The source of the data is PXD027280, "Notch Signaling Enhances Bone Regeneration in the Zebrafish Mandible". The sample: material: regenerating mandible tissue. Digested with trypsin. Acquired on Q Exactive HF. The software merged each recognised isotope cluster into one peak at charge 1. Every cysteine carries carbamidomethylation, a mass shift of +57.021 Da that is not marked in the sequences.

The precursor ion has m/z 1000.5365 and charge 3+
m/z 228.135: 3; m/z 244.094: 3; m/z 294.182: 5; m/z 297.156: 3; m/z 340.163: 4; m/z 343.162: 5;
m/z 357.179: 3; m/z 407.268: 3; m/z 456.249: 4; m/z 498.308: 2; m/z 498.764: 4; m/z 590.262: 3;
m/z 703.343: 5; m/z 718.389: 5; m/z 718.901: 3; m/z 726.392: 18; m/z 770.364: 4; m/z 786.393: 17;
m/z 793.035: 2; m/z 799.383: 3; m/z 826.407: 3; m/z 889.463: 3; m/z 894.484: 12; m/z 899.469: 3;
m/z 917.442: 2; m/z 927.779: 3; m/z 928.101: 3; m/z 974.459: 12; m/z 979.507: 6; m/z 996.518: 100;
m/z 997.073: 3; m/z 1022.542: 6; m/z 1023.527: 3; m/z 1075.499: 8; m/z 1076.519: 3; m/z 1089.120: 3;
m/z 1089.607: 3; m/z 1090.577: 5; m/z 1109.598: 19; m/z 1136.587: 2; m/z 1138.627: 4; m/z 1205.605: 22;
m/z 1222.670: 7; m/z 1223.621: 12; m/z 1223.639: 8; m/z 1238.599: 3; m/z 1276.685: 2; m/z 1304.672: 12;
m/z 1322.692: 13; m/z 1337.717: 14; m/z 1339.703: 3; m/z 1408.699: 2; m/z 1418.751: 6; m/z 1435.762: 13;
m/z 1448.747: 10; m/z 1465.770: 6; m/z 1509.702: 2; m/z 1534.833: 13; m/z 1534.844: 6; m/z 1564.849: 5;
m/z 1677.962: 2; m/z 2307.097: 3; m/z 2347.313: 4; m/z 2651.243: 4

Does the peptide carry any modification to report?
No, none to report.

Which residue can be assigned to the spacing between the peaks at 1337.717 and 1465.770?
With a residue mass of 128.059, glutamine (Q) matches the gap of 128.053.

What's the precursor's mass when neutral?
Multiplying (m/z − 1.00728) by 3 gives a neutral mass of 2998.588 Da.

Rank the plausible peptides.
RIEVNNPAQNSVLVQDLLPNQSYIFK, 99%

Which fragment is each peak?
y(8) 996.518
b(11)-H2O 1205.605
y(9) 1109.598
b(6) 726.392
y(11) 1337.717
b(12) 1322.692
b(14) 1534.833
b(13) 1435.762
b(8) 894.484
b(11) 1223.621
b(12)-H2O 1304.672
y(12)-NH3 1448.747
y(10) 1222.670
b(9) 1022.542
y(8)-NH3 979.507
y(12) 1465.770
b(13)-NH3 1418.751
b(13)^2 718.389
int PNQSYI 703.343
y(2) 294.182
y(13) 1564.849
int EVN 343.162
int IEVN 456.249
y(8)^2 498.764
int PNQ 340.163
int QD 244.094
int PAQ 297.156
int QDL 357.179
int PNQSY 590.262
b(16)^2 889.463
y(3) 407.268
y(7) 899.469
int VQ 228.135
b(10) 1136.587
b(4) 498.308

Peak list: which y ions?
y2, y3, y7, y8, y9, y10, y11, y12 and y13.

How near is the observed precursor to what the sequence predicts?
theoretical_mz=1000.5365; error=0.0 ppm.

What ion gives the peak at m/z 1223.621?
The peak at m/z 1223.621 belongs to b(11), i.e. the first 11 residues (RIEVNNPAQNS), charge 1+.